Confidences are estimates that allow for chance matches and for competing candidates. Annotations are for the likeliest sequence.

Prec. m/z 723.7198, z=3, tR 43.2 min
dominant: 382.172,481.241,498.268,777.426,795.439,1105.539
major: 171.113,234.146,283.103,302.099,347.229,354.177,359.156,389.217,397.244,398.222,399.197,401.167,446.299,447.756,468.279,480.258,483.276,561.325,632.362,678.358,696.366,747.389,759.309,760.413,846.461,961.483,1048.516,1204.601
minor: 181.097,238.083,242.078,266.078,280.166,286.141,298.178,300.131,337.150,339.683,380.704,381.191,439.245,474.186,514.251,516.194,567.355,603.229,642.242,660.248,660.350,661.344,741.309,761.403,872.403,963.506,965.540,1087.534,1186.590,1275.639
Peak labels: 234.146 -> y_2 +SK, 347.229 -> y_3 +L, 446.299 -> y_4 +V, 561.325 -> y_5 +D, 632.362 -> y_6 +A, 747.389 -> y_7 +D, 846.461 -> y_8 +V, 961.483 -> y_9 +D, 481.241 -> y_9^2, 1048.516 -> y_10 +S, 1105.539 -> y_11 +G, 1204.601 -> y_12 +V, 1275.639 -> y_13 +A, 300.131 -> b_2 +[Carbamidomethyl]-QN, 399.197 -> b_3 +V, 498.268 -> b_4 +V, 696.366 -> b_6 +PT, 795.439 -> b_7 +V, 965.540 -> b_9 +VA, 1087.534 -> y_11-H2O, 1186.590 -> y_12-H2O, 283.103 -> b_2-NH3, 381.191 -> b_3-H2O, 382.172 -> b_3-NH3, 480.258 -> b_4-H2O, 678.358 -> b_6-H2O, 777.426 -> b_7-H2O, 171.113 -> int(VA), 280.166 -> int(VPT-H2O), 286.141 -> int(VDA), 298.178 -> int(VPT), 302.099 -> int(DAD), 359.156 -> int(VGSD), 397.244 -> int(VVPT), 401.167 -> int(DVDA), 468.279 -> int(PTVVA)
Putative IDs: {"[Carbamidomethyl]-QNVVPTVVAVGSDVDADVLSK": "low, 55%", "anything else": "low, 45%"}

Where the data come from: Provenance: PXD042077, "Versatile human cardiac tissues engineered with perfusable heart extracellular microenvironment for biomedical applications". organism=Sus scrofa domesticus. Recorded for this sample: material: decellularized heart extracellular matrix hydrogel. Proteins were subjected to digestion with trypsin. Run on Q Exactive HF, fragmented with HCD.